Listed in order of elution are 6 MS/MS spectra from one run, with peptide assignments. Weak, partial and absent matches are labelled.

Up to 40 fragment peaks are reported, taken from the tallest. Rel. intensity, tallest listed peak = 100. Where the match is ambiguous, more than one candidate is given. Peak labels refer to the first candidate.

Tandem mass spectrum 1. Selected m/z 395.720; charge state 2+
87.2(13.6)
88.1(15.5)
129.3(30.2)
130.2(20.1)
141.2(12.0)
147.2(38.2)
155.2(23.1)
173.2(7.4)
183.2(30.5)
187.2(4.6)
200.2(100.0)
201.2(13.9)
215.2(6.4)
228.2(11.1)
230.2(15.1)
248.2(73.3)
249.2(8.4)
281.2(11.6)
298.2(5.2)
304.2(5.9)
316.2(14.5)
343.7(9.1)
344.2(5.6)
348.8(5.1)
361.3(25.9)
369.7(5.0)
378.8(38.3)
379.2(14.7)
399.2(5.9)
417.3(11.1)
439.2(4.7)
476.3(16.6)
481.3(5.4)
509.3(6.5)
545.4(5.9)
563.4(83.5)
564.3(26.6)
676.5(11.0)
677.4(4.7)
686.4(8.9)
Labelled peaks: 147.2 (y1); 248.2 (y2); 361.3 (y3); 476.3 (y4); 563.4 (y5); 676.5 (y6); 228.2 (b2); 129.3 (y1-H2O); 230.2 (y2-H2O); 344.2 (y3-NH3); 545.4 (y5-H2O); 298.2 (b3-NH3); 87.2 (a1); 200.2 (a2); 564.3 (y5 isotope); 677.4 (y6 isotope)
Peptide matches:
* NLSDITK, 99%
Mods: none
Theoretical neutral mass: 789.4232 Da
Cleavages seen: 6 of 6
Measured neutral mass: 789.425 Da

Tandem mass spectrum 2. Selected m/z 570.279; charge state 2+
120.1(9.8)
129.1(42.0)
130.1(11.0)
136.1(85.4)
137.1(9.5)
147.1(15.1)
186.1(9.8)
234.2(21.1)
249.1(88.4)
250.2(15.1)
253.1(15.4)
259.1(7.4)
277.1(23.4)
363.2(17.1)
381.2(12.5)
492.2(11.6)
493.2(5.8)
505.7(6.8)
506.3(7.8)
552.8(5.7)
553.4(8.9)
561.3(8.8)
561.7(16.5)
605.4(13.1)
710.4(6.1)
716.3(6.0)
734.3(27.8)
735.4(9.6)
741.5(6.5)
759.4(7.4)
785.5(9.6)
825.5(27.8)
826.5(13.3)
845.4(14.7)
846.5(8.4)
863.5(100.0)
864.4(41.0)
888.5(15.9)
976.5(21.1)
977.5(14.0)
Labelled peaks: 147.1 (y1); 363.2 (y3); 492.2 (y4); 605.4 (y5); 734.3 (y6); 863.5 (y7); 976.5 (y8); 277.1 (b2); 129.1 (y1-H2O); 716.3 (y6-H2O); 845.4 (y7-H2O); 759.4 (b6-H2O); 249.1 (a2); 561.3 (prec-H2O^2+); 735.4 (y6 isotope); 846.5 (y7-H2O isotope); 977.5 (y8 isotope)
Peptide matches:
* YLEEIESEK, 98%
Mods: none
Theoretical neutral mass: 1138.5394 Da
Cleavages seen: 7 of 8
Measured neutral mass: 1138.543 Da

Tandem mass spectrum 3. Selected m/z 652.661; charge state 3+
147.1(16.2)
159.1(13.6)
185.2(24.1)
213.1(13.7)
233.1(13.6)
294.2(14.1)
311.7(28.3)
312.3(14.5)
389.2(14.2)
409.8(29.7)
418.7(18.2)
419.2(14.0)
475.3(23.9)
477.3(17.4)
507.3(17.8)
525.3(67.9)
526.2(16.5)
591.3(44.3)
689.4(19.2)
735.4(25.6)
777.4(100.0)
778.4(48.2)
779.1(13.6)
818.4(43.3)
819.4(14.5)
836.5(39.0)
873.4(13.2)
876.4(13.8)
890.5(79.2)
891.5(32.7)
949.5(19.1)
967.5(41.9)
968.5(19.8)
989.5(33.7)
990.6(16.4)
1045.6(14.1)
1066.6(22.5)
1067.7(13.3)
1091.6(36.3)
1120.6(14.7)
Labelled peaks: 147.1 (y1); 477.3 (y4); 591.3 (y5); 777.4 (y6); 389.2 (y6^2+); 890.5 (y7); 989.5 (y8); 1120.6 (y9); 525.3 (b6); 311.7 (b7^2+); 735.4 (b8); 836.5 (b9); 418.7 (b9^2+); 967.5 (b10); 1066.6 (b11); 873.4 (y7-NH3); 507.3 (b6-H2O); 818.4 (b9-H2O); 409.8 (b9-H2O^2+); 949.5 (b10-H2O); 475.3 (b10-H2O^2+); 159.1 (imm. W); 526.2 (b6 isotope); 778.4 (y6 isotope); 819.4 (b9-H2O isotope); 891.5 (y7 isotope); 968.5 (b10 isotope); 990.6 (y8 isotope); 1067.7 (b11 isotope)
Peptide matches:
* GHTTGAPITMVIWNSDQK, 99%
Mods: none
Theoretical neutral mass: 1954.9571 Da
Cleavages seen: 10 of 17
Measured neutral mass: 1954.961 Da

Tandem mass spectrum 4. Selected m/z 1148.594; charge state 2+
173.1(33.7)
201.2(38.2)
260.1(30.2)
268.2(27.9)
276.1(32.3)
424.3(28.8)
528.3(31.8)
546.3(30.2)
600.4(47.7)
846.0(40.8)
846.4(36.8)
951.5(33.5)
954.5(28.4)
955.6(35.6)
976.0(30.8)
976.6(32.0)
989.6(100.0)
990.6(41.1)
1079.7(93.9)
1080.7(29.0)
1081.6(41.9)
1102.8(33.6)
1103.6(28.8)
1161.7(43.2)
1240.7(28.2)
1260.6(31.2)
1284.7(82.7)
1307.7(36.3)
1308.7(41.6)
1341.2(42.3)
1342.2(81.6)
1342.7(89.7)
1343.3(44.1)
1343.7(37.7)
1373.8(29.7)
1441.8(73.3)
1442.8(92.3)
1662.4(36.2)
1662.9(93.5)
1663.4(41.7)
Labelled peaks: 260.1 (y2); 989.6 (y8); 1102.8 (y9); 1441.8 (y12); 1307.7 (b11); 1662.9 (b14); 546.3 (b5-H2O); 990.6 (y8 isotope); 1103.6 (y9 isotope)
Peptide matches:
* TFEGEYKPLEIPEENLFLK, 90%
Mods: none
Theoretical neutral mass: 2295.1675 Da
Cleavages seen: 5 of 18
Measured neutral mass: 2295.173 Da

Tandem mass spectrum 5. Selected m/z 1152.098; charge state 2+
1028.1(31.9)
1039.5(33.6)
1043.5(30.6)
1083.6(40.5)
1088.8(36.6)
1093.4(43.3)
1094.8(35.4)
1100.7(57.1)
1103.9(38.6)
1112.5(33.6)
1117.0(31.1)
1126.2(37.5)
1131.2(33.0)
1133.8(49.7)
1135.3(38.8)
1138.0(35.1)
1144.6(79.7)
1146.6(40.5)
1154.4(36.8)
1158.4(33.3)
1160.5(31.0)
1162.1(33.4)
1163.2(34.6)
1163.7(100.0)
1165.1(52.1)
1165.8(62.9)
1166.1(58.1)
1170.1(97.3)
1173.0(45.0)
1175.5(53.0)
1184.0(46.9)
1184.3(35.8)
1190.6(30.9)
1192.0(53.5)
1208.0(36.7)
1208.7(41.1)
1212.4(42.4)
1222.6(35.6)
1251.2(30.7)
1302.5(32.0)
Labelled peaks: 1175.5 (b11)
Peptide matches:
* C(cam)VLELGGSDPFIVLDDAIIEK, 60%
Measured neutral mass: 2302.181 Da

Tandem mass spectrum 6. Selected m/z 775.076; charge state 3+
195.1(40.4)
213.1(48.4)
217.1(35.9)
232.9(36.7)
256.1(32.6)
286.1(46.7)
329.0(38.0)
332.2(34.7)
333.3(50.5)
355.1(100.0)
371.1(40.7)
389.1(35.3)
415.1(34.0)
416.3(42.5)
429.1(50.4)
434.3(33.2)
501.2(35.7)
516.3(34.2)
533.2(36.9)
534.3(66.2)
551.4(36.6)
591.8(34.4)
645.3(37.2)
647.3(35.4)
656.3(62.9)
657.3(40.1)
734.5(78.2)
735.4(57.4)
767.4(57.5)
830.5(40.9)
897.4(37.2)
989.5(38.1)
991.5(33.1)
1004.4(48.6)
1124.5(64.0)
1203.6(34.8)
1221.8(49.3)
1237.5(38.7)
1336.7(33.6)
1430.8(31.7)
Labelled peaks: 332.2 (y3); 217.1 (y4^2+); 534.3 (y5); 734.5 (y7); 1221.8 (y12); 232.9 (b2); 647.3 (b6); 989.5 (b9 or y19^2+)
Peptide matches:
* TMITEATQILGTSEITVTTNAK, 90%
Mods: none
Theoretical neutral mass: 2322.1988 Da
Cleavages seen: 7 of 21
Measured neutral mass: 2322.206 Da

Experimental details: Biological source: Nitrosopumilus maritimus SCM1. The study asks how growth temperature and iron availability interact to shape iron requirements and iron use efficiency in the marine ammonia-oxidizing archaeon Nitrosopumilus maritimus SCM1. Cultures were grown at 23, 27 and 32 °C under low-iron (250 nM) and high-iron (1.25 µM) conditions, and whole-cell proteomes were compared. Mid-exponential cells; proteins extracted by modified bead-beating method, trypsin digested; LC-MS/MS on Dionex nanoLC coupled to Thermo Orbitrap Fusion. Sample details: strain: SCM1; material: whole cells; medium: trace metal clean medium with 1 mM ammonia. Proteins were subjected to digestion with trypsin. The spectra were recorded on Orbitrap Fusion. Low-resolution MS/MS; allow 0.5 m/z on fragment masses.